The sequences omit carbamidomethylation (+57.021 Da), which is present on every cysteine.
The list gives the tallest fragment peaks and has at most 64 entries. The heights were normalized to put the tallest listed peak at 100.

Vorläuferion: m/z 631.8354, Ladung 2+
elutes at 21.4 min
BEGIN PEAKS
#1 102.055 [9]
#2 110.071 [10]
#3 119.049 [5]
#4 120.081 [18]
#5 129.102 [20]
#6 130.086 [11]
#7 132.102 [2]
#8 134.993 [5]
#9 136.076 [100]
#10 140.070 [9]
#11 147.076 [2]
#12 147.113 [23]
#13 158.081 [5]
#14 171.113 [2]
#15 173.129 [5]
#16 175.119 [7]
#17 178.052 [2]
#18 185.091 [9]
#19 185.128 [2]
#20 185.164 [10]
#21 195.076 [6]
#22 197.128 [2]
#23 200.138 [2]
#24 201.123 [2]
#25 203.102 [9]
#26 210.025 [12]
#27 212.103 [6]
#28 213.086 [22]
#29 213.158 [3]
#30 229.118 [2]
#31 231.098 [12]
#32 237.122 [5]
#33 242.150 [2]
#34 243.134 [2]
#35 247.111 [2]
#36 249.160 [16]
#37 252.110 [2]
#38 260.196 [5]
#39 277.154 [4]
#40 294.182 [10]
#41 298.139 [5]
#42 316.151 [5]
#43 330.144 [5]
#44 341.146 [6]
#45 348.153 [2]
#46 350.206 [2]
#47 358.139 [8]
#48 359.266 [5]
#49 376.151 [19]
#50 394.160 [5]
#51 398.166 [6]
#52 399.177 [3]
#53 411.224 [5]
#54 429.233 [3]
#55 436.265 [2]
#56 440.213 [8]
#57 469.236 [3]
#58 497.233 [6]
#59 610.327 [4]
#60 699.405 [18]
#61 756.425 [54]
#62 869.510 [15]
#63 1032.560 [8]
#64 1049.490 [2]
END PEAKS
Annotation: 147.11 y1; 260.20 y2; 359.27 y3; 699.41 y6; 350.21 y6^2; 756.43 y7; 869.51 y8; 231.10 b2; 394.16 b3; 129.10 y1-18; 130.09 y1-17; 213.09 b2-18; 376.15 b3-18; 102.06 a1; 203.10 a2; 171.11 internal-LG; 185.16 internal-VL-28; 201.12 internal-EV-28; 212.10 internal-PN; 213.16 internal-VL; 229.12 internal-EV; 249.16 internal-YL-28; 277.15 internal-YL; 341.15 internal-PNE; 398.17 internal-GPNE; 440.21 internal-PNEV; 136.08 Imm-Y
Leading candidate: ETYLGPNEVLK (99%)
Modifications: none
Molecular formula: C57H91N13O19
Precursor mass error: +0.7 ppm
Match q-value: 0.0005
Source protein: Protein TASOR (TASOR, Q9UK61)
Location: 414-424
Observed mass: 1261.656 Da
Order taken from the database: E1-T2, P6-E8

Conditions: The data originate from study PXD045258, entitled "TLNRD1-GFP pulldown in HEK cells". This one is from Homo sapiens. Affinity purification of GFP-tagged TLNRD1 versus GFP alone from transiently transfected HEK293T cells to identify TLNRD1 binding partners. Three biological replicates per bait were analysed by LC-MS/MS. The digest was prepared with trypsin. Fragmentation was carried out by HCD, with Orbitrap Fusion Lumos as the instrument.